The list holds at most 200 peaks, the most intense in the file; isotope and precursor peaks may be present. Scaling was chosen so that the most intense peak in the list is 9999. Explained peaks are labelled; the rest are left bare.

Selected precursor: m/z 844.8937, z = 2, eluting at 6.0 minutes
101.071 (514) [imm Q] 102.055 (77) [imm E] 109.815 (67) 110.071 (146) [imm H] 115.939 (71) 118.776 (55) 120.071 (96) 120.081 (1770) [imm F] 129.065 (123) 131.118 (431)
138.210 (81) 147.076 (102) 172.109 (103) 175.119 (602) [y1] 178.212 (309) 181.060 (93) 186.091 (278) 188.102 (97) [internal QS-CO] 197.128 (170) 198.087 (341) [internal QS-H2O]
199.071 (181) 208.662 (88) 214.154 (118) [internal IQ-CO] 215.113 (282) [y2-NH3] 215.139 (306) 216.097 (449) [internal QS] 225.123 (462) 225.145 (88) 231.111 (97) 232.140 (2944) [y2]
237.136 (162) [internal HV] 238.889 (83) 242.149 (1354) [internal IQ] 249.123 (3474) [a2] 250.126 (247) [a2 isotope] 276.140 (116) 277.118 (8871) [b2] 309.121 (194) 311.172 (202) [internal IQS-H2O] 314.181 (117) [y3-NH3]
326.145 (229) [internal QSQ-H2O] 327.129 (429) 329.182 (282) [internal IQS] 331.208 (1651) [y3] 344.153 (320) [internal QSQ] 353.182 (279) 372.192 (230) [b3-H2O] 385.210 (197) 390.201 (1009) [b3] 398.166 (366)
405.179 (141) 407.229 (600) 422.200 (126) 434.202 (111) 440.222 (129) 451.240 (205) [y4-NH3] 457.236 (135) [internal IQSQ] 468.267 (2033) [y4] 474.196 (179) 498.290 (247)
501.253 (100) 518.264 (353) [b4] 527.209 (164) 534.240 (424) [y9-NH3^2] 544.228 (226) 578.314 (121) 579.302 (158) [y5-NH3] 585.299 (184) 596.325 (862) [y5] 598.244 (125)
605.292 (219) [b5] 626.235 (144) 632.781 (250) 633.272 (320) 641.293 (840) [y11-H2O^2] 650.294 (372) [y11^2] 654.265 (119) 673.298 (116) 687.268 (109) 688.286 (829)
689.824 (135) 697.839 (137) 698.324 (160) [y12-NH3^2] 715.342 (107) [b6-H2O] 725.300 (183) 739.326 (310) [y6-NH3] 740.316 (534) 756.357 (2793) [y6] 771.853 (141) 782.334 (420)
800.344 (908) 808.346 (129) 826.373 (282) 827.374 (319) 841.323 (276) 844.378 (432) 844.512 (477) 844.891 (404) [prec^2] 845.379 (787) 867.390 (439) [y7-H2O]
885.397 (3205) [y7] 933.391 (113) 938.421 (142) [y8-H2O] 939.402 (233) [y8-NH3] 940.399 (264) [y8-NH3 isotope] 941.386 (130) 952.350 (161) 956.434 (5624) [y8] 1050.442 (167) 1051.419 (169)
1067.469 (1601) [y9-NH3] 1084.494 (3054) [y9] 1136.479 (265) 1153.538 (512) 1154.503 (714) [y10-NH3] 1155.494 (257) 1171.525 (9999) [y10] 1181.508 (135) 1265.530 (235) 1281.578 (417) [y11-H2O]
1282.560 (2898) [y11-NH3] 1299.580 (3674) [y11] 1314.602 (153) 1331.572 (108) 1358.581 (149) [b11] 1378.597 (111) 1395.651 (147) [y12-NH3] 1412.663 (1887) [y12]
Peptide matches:
- FEIQSQAEC[Carbamidomethyl]QHVGR	99%
Theoretical neutral mass: 1687.7737 Da; Mass error: -0.5 ppm; Explained intensity: 80%; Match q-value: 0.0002; Precursor neutral mass: 1687.773 Da

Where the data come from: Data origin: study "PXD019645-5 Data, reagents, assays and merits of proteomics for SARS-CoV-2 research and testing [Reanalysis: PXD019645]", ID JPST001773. For digestion, trypsin was used. MS instrument: Orbitrap Fusion Lumos.